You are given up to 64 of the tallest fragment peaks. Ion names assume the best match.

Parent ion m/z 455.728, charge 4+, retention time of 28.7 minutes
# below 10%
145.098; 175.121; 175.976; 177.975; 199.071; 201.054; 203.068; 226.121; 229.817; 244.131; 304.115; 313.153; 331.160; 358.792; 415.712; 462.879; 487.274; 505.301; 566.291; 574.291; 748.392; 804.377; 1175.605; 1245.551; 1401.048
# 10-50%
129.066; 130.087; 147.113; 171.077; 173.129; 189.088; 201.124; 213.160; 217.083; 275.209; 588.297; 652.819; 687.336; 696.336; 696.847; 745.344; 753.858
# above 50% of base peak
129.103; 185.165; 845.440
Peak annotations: 147.11 is y1, 275.21 is y2, 505.30 is y4, 748.39 is y6, 845.44 is y7, 487.27 is y8 2+, 1175.61 is y10, 588.30 is y10 2+, 652.82 is y11 2+, 696.34 is y12 2+, 753.86 is y13 2+, 804.38 is y14 2+, 213.16 is b2, 129.10 is y1-H2O, 130.09 is y1-NH3, 687.34 is y12-H2O 2+, 745.34 is y13-NH3 2+, 185.17 is a2, 173.13 is VT-CO internal, 189.09 is TD-CO internal, 199.07 is TD-H2O internal, 201.12 is VT internal, 203.07 is DS internal, 217.08 is TD internal, 244.13 is DK internal, 304.12 is TDS internal, 313.15 is SDK-H2O internal, 331.16 is SDK internal
Putative IDs: {"IVTDSESDKPENTEKK": "99%"}
Modifications: none
Theoretical neutral mass: 1818.8847 Da
Measured neutral mass: 1818.883 Da

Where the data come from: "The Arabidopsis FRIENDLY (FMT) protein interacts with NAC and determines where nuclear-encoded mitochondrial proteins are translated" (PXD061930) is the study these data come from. The sample analysed here came from Arabidopsis thaliana. Sample conditions: material: seedlings; time: 8 days growth, 6 h biotin labelling; medium: liquid medium; extract: streptavidin-purified biotinylated proteins, on-bead trypsin digest. The proteins had been digested by trypsin. Measurements were performed with Q Exactive Plus as the instrument.